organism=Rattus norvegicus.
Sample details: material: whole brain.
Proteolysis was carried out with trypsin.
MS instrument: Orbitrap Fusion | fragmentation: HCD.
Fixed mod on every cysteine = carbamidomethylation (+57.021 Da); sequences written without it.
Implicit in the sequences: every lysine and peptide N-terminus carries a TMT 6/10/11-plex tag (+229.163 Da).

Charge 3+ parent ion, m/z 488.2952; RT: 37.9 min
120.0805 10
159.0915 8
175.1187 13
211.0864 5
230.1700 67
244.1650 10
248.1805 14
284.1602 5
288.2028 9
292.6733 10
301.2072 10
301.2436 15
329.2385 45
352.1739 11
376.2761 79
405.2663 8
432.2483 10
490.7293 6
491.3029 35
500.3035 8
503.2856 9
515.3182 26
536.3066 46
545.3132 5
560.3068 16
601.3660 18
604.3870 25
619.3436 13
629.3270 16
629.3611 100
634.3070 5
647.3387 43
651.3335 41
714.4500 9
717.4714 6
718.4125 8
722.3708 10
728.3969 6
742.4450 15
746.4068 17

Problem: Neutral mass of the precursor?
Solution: In daltons, 1461.864, from (m/z − 1.00728) × 3.

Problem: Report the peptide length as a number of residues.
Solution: Length: 10 residues.

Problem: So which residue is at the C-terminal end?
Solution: Lysine, i.e. K.

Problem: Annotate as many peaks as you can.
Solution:
* 376.2761 = y1 +K
* 491.3029 = y2 +D
* 604.3870 = y3 +L
* 717.4714 = y4 +L
* 301.2072 = b1 +A
* 432.2483 = b2 +M
* 503.2856 = b3 +A
* 560.3068 = b4 +G
* 647.3387 = b5 +S
* 746.4068 = b6 +V
* 629.3270 = b5-H2O
* 728.3969 = b6-H2O
* 619.3436 = a5
* 718.4125 = a6
* 230.1700 = whole tag

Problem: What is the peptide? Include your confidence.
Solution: AMAGSVLLDK [99%]